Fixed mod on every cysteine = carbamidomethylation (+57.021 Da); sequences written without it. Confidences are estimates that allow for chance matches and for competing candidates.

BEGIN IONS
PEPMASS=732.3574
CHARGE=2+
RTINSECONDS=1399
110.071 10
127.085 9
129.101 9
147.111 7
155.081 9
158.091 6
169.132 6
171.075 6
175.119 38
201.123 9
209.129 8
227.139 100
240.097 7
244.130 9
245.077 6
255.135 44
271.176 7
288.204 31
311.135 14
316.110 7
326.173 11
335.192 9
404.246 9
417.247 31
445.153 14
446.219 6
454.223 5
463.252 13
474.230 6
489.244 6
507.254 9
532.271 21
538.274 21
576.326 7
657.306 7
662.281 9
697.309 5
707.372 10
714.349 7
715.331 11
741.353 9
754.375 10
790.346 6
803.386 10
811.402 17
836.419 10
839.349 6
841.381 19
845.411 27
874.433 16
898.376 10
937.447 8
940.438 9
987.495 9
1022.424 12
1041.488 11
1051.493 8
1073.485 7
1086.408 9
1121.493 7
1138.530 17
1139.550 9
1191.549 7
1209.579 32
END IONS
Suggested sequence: (+26.02)-EVASNTEMIQTSK [strong, 85%]; or other [very weak, 15%]
Mods: an acetaldehyde adduct on the N-terminus
Monoisotopic mass: 1462.6974 Da
Precursor error: +2.0 ppm
Intensity explained: 35%
Bond coverage: 9 of 12
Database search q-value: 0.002
Taxon: Bos taurus
Observed mass: 1462.700 Da
Identified fragments:
227.139	a_2
255.135	b_2
1209.579	y_11
1138.530	y_10
463.252	y_4
326.173	b_3
707.372	y_6
836.419	y_7
335.192	y_3
129.101	y_1-H2O
1051.493	y_9
1121.493	y_10-NH3
576.326	y_5
147.111	y_1
1191.549	y_11-H2O
446.219	y_4-NH3

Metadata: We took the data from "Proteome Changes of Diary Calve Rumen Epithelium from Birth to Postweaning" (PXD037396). Species of origin: Bos taurus. Conditions of this sample: strain: Holstein; material: rumen epithelium. Enzyme used for proteolysis: trypsin. The peptide ions were fragmented by HCD; the mass spectrometer was Q Exactive HF.